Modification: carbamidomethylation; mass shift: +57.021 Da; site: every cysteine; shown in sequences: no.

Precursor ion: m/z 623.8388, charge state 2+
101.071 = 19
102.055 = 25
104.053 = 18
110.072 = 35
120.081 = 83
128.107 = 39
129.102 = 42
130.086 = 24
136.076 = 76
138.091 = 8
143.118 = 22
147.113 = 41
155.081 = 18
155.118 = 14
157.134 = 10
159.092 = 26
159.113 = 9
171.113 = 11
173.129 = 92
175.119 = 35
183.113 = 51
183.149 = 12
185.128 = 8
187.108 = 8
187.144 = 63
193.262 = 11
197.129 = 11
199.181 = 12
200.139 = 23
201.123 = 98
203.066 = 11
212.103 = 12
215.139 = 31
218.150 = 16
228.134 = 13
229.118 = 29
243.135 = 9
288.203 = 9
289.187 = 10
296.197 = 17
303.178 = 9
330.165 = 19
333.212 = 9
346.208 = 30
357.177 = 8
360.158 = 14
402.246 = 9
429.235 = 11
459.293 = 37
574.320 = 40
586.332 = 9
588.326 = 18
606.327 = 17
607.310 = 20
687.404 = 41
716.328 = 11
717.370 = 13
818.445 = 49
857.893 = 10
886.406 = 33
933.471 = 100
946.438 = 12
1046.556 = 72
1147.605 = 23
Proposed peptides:
  VTLDMLDLGAAK (secure)
Calculated mass: 1245.6639 Da
Mass error: -0.7 ppm
Intensity explained: 61%
Protein: ATP synthase F(1) complex subunit delta, mitochondrial (ATP5F1D, P30049)
Measured neutral mass: 1245.663 Da
Peak labels: 147.113 [y1+ +K]; 218.150 [y2+ +A]; 289.187 [y3+ +A]; 346.208 [y4+ +G]; 459.293 [y5+ +L]; 574.320 [y6+ +D]; 687.404 [y7+ +L]; 818.445 [y8+ +M]; 933.471 [y9+ +D]; 1046.556 [y10+ +L]; 1147.605 [y11+ +T]; 201.123 [b2+ +VT]; 429.235 [b4+ +LD]; 129.102 [y1-H2O+]; 130.086 [y1-NH3+]; 200.139 [y2-H2O+]; 183.113 [b2-H2O+]; 296.197 [b3-H2O+]; 173.129 [a2+]; 143.118 [LG-CO internal]; 171.113 [LG internal]; 187.144 [TL-CO internal]; 197.129 [TL-H2O internal]; 215.139 [TL internal]; 229.118 [LD internal]; 330.165 [TLD internal]; 357.177 [DLGA internal]; 360.158 [LDM internal]; 104.053 [immonium M]

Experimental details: Organism(s): Homo sapiens. Fragmentation: HCD.